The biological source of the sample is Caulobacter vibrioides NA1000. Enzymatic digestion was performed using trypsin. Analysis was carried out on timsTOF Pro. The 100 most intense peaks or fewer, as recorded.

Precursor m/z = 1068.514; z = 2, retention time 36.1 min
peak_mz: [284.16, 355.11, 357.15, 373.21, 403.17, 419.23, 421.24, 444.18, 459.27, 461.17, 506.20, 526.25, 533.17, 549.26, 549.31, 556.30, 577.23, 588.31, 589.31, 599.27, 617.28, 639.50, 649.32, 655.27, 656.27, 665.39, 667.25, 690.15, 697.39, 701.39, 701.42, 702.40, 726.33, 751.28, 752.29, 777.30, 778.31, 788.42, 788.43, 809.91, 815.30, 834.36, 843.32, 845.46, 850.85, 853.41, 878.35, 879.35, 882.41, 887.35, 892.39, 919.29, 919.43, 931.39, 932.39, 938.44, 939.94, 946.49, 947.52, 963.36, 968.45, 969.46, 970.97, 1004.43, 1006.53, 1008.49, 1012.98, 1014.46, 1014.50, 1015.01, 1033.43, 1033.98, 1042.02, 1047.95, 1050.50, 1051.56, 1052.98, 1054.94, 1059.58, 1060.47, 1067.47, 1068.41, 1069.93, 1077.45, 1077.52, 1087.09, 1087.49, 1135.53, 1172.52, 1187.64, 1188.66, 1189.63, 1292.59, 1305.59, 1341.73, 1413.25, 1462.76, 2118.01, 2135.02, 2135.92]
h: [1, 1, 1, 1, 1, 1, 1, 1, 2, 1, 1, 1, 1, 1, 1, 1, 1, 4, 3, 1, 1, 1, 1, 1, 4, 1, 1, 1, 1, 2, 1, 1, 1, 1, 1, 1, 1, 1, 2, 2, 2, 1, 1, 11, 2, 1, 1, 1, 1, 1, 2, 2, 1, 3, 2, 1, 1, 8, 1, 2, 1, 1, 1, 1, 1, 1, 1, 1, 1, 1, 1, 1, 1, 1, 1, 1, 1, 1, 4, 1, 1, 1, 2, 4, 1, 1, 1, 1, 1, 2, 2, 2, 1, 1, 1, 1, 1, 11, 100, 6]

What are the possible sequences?
LSTADEC(+57.02)TAQLTGSIEGNIR (confidence 0.99)

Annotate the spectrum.
284.16: b3-H2O
373.21: b4
459.27: y4
588.31: y5
599.27: b6-H2O
617.28: b6
701.39: y6
702.40: y6 13C
777.30: b7
788.43: y7
845.46: y8
878.35: b8
882.41: y16++
931.39: b9-H2O
932.39: b9-H2O 13C
946.49: y9
968.45: y18++
1059.58: y10
1077.45: b10
1172.52: b11-H2O
1187.64: y11
1341.73: y13-H2O

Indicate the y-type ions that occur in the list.
y4, y5, y6, y7, y8, y9, y10, y11, y16 and y18.

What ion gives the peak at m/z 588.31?
The signal at m/z 588.31 is annotated y5: the last 5 residues (EGNIR), charge 1+.

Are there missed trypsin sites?
No missed sites.

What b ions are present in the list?
b4, b6, b7, b8 and b10.